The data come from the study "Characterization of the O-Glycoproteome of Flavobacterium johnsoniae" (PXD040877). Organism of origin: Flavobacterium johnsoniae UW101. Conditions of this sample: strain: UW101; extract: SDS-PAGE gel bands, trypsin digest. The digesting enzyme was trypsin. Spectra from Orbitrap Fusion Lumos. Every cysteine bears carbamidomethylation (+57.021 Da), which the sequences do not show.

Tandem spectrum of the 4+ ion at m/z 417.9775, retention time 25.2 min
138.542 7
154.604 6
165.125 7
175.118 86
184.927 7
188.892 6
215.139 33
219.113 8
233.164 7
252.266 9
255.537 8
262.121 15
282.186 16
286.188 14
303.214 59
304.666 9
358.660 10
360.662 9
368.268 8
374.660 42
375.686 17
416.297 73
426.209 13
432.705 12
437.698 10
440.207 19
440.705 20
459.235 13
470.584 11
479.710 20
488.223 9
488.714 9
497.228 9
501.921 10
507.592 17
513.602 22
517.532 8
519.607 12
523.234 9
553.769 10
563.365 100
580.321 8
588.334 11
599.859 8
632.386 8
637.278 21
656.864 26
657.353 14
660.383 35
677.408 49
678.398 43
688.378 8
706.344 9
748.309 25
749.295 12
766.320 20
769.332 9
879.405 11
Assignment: IENHRDNLNFLKR
Estimated confidence: confident
Modified residues: none; Formula: C72H117N25O21; Monoisotopic mass: 1667.8856 Da; Precursor mass error: -2.8 ppm; Share of listed intensity explained: 52%; Cleavages seen: 8 of 12; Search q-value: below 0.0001; From protein: Magnesium transport protein CorA (corA, A5FE26); Location: 212-224; Organism: Flavobacterium johnsoniae; Measured neutral mass: 1667.881 Da
Assigned peaks:
| m/z | ion |
|---|---|
| 175.118 | y1 |
| 215.139 | a2 |
| 282.186 | y4^2 |
| 286.188 | y2-NH3 |
| 303.214 | y2 |
| 416.297 | y3 |
| 440.207 | b7^2 |
| 440.705 | b7^2 M+1 |
| 523.234 | internal NHRD |
| 553.769 | b9^2 |
| 563.365 | y4 |
| 588.334 | y9^2 |
| 656.864 | y10^2 |
| 660.383 | y5-NH3 |
| 677.408 | y5 |
| 879.405 | b7 |